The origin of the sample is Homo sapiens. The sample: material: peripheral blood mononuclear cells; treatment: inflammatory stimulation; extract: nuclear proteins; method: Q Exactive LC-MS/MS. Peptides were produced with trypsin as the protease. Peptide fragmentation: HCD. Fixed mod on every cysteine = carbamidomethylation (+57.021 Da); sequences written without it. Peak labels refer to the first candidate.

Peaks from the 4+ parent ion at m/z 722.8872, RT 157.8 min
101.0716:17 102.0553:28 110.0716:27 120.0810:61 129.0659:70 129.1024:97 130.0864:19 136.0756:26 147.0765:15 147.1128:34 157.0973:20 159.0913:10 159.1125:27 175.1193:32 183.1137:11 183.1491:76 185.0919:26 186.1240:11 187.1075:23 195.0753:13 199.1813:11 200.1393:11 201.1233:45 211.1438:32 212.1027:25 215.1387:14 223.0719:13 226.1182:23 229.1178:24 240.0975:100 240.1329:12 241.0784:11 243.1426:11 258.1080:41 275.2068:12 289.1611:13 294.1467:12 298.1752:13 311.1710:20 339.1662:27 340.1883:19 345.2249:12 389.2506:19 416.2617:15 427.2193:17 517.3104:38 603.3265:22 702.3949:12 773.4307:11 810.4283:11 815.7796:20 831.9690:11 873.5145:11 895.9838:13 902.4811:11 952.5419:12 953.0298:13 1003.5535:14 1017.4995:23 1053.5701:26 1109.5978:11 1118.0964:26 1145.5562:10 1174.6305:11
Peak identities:
147.1128,y1+
275.2068,y2+
389.2506,y3+
873.5145,y7+
895.9838,y14++
1053.5701,y17++
1118.0964,y18++
1174.6305,y19++
815.7796,y20+++
258.1080,b2+
129.1024,y1-H2O+
130.0864,y1-NH3+
240.0975,b2-H2O+
241.0784,b2-NH3+
339.1662,b3-H2O+
102.0553,a1+
298.1752,int. SPL
340.1883,int. PLE
427.2193,int. SPLE
101.0716,Imm-Q
120.0810,Imm-F
First choice: EQVSPLETTLEKFQQEKEELINKK, 90%
Modified residues: none
Chemical formula: C127H210N32O44
Precursor mass error: +0.6 ppm
Intensity explained: 41%
Backbone bonds with an ion: 10 of 23
From protein: DNA repair protein RAD50 (RAD50, Q92878)
Position in protein: 910-933
Protein's organism: Homo sapiens
Residues whose order the peaks leave open: E1-Q2, V3-S4, T8-L10, E11-K17, E18-I21